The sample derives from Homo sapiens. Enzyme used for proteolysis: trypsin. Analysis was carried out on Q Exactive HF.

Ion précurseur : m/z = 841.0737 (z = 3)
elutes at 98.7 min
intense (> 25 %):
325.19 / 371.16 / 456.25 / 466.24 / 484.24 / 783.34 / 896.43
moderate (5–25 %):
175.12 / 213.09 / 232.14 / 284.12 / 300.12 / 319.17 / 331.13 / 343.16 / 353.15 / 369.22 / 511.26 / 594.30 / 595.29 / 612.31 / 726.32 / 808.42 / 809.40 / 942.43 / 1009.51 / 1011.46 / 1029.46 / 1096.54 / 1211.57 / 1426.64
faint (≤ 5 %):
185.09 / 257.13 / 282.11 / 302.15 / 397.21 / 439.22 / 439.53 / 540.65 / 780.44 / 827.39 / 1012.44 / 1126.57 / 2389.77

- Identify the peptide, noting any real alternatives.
  SPDAIPGK[+42.0106]WTSQDSLLGMEFSGR
How sure: near certain

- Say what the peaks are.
  175.12 = y1, 185.09 = b2, 213.09 = internal PD, 232.14 = y2, 282.11 = b3-H2O, 284.12 = internal PDA, 300.12 = b3, 302.15 = y3-NH3, 319.17 = y3, 325.19 = internal PGK[+42.0106], 331.13 = internal SQD, 343.16 = a4, 353.15 = b4-H2O, 371.16 = b4, 397.21 = internal PDAI, 456.25 = a5, 466.24 = y4, 484.24 = b5, 511.26 = internal PGK[+42.0106]W, 595.29 = y5, 726.32 = y6, 783.34 = y7, 808.42 = b8, 896.43 = y8, 1009.51 = y9, 1096.54 = y10, 1211.57 = y11, 1426.64 = y13

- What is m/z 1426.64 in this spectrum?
  The ion y13 gives the peak at m/z 1426.64; it corresponds to the last 13 residues (SQDSLLGMEFSGR), charge 1+.